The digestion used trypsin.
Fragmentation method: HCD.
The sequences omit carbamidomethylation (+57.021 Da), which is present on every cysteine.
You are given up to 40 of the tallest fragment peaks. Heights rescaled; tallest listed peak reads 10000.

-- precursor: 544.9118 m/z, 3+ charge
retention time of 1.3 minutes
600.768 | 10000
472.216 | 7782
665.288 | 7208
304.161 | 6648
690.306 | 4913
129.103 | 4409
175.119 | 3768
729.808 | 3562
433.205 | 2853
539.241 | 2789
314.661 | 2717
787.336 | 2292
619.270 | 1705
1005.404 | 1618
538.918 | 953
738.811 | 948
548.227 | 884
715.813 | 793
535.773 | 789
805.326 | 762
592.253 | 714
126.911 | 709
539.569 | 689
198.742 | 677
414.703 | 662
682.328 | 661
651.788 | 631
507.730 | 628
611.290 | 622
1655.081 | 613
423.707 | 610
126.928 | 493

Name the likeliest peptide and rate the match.
RAERDAEDAADEER - 99%

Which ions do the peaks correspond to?
| m/z | ion |
|---|---|
| 175.119 | y1 |
| 304.161 | y2 |
| 314.661 | b5 2+ |
| 414.703 | b7 2+ |
| 433.205 | y3 |
| 472.216 | b8 2+ |
| 507.730 | b9 2+ |
| 539.241 | prec-NH3 3+ |
| 548.227 | y4 |
| 592.253 | b11-NH3 2+ |
| 600.768 | b11 2+ |
| 611.290 | b5-NH3 |
| 619.270 | y5 |
| 665.288 | b12 2+ |
| 682.328 | b6-NH3 |
| 690.306 | y6 |
| 729.808 | b13 2+ |
| 738.811 | y13 2+ |
| 805.326 | y7 |
| 1005.404 | y9 |